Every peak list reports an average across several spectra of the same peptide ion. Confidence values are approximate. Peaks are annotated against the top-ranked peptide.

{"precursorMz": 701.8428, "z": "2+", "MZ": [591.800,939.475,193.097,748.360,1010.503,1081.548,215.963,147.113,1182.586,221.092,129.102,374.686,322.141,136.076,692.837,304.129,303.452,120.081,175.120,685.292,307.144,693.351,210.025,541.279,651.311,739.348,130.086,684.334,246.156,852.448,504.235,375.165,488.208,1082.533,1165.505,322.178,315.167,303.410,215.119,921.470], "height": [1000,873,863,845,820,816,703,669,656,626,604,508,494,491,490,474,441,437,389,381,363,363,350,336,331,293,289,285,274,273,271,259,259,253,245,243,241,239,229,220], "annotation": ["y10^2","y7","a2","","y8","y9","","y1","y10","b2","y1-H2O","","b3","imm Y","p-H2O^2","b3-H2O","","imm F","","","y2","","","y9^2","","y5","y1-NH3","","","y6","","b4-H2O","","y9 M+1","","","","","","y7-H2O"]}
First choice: GYTAASIREFC[+57.0215]K (prob. 0.99)
Elemental formula: C61H95N17O19S | Calculated monoisotopic mass: 1401.6711 Da | Bonds covered: 8 of 11 | From protein: Glutamine--tRNA ligase (glnS, P00962) | Residues whose order the peaks leave open: G1-Y2, R8-F10

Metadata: The biological source of the sample is Escherichia coli. Fragmented using HCD.